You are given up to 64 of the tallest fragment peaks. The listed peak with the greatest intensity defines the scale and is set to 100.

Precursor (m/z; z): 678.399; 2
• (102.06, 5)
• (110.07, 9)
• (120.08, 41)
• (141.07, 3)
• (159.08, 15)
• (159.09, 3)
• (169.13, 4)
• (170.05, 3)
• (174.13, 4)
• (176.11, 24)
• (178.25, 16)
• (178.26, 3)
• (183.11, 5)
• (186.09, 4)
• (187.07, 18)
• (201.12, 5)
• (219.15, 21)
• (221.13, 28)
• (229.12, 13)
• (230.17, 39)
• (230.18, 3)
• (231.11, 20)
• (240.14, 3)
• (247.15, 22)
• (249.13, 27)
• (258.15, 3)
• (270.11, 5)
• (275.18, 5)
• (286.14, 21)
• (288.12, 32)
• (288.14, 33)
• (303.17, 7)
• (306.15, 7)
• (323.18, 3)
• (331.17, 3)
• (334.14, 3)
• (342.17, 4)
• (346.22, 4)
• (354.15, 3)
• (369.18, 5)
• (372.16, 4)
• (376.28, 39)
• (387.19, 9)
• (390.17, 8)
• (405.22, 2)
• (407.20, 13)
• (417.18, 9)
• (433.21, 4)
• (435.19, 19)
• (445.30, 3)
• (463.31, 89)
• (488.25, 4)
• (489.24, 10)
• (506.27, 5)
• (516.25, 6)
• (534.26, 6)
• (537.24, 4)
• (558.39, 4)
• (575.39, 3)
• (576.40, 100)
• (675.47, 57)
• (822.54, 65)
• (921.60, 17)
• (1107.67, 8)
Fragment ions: 576.40 y3 | 463.31 y2 | 822.54 y5 | 675.47 y4 | 120.08 imm(F) | 376.28 y1 | 230.17 cleaved tag | 288.14 b3-H2O | 288.12 int TGE | 221.13 a2 | 249.13 b2 | 247.15 int VF | 286.14 int GEV | 219.15 int VF-CO | 231.11 b2-H2O | 435.19 b4 | 187.07 int GE | 921.60 y6 | 159.08 int TG | 407.20 a4 | 229.12 int EV | 387.19 int TGEV | 417.18 b4-H2O | 1107.67 y8 | 306.15 b3 | 534.26 b5 | 516.25 b5-H2O | 270.11 int TGE-H2O | 183.11 int LS-H2O | 201.12 int LS | 506.27 a5 | 102.06 imm(E) | 558.39 y3-H2O | 433.21 int GEVF | 346.22 int VFV | 445.30 y2-H2O | 141.07 int TG-H2O
First choice: FTGEVFVLSK[TMT6plex] [near certain]
Mods: a TMT 6/10/11-plex tag on K10
Theoretical neutral mass: 1354.7699 Da
Cleavages seen: 8 of 9
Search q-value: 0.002
Protein match: Elongation factor Tu (tuf, B8G1W4)
Position in protein: 311-320
Neutral mass: 1354.783 Da

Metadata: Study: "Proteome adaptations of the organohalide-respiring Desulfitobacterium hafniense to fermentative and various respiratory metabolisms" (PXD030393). Taxonomy: Desulfitobacterium hafniense DCB-2. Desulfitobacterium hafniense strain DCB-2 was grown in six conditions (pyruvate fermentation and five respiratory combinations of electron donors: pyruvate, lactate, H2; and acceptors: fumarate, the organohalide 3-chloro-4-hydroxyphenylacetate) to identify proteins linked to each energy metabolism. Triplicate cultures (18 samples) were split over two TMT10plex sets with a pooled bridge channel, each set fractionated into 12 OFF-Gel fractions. Experimental condition: strain: DCB-2; material: cells; extract: OFF-Gel peptide fraction; fraction: 05. Digestion was done with trypsin. The peptide ions were fragmented by HCD; the mass spectrometer was Orbitrap Fusion Lumos.